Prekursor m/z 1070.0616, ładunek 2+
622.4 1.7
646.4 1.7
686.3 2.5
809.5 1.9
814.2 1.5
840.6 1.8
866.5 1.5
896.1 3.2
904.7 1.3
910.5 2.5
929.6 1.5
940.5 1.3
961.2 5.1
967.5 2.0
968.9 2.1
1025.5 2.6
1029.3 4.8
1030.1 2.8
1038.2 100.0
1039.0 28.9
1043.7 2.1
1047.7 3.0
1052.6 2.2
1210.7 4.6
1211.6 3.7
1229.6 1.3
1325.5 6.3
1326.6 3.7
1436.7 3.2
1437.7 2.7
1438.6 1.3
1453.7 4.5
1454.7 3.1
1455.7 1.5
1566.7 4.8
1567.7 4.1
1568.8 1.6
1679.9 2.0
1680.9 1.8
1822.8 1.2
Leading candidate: AM(+15.99)LQLLQDK(+57.02)DTYSWLLK (confidence 0.65); AM(+15.99)LQLLQDKD(+57.02)TYSWLLK (confidence 0.05); something else (confidence 0.30)
Measured neutral mass: 2138.109 Da
Ions assigned, taking the likeliest candidate:
622.4 1.7 (?)
646.4 1.7 (y5)
686.3 2.5 (b6)
809.5 1.9 (?)
814.2 1.5 (?)
840.6 1.8 (?)
866.5 1.5 (?)
896.1 3.2 (?)
904.7 1.3 (?)
910.5 2.5 (y7)
929.6 1.5 (?)
940.5 1.3 (?)
961.2 5.1 (y15^2)
967.5 2.0 (?)
968.9 2.1 (?)
1025.5 2.6 (y8)
1029.3 4.8 (?)
1030.1 2.8 (?)
1038.2 100.0 (?)
1039.0 28.9 (?)
1043.7 2.1 (?)
1047.7 3.0 (?)
1052.6 2.2 (?)
1210.7 4.6 (y9)
1211.6 3.7 (?)
1229.6 1.3 (b10)
1325.5 6.3 (y10)
1326.6 3.7 (y10 M+1)
1436.7 3.2 (y11-NH3)
1437.7 2.7 (y11-NH3 M+1)
1438.6 1.3 (?)
1453.7 4.5 (y11)
1454.7 3.1 (y11 M+1)
1455.7 1.5 (?)
1566.7 4.8 (y12)
1567.7 4.1 (y12 M+1)
1568.8 1.6 (?)
1679.9 2.0 (y13)
1680.9 1.8 (y13 M+1)
1822.8 1.2 (?)

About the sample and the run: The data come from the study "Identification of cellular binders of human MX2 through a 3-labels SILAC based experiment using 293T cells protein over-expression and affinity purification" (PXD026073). Organism of origin: Homo sapiens. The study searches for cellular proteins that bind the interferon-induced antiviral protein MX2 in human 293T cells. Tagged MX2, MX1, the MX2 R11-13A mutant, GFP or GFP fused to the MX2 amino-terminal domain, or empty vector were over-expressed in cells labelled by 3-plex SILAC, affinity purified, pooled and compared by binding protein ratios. Sample conditions: strain: 293T; material: cell lysate; extract: streptavidin affinity purification. The proteins underwent trypsin digestion. Spectrometer: LTQ Orbitrap Velos. Fragment masses are of low resolution, good to about 0.5 m/z.